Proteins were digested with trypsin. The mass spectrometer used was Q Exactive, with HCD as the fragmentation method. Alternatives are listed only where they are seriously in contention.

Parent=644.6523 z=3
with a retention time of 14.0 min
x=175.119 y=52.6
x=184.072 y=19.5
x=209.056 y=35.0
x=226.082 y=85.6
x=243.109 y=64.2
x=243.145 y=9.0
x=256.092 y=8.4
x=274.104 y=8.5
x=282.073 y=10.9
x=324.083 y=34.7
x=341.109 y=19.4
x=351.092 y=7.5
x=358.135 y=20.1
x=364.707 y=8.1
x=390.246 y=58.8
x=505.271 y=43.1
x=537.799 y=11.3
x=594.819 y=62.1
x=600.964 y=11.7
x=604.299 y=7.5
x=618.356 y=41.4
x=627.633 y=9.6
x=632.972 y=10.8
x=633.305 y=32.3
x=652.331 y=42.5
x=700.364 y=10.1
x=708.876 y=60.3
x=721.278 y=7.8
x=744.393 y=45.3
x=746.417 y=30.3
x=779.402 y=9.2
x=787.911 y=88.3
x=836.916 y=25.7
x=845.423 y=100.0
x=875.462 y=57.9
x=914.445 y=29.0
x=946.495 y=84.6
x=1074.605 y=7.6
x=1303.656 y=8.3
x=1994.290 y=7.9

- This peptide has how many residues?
  17 residues in total.

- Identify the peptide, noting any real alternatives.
  NQDSALDNKAEQLDSKR [99%]

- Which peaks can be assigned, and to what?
  y1+ = 175.119, b2-NH3+ = 226.082, b2+ = 243.109, internal NK = 243.145, internal DSA-H2O = 256.092, internal DSA = 274.104, b3-NH3+ = 341.109, b3+ = 358.135, y6-H2O++ = 364.707, y3+ = 390.246, y4+ = 505.271, y9++ = 537.799, y10++ = 594.819, y5+ = 618.356, y11++ = 652.331, y12-NH3++ = 700.364, y12++ = 708.876, y13++ = 744.393, y6+ = 746.417, y14-NH3++ = 779.402, y14++ = 787.911, y15-NH3++ = 836.916, y15++ = 845.423, y7+ = 875.462, y8+ = 946.495, y11+ = 1303.656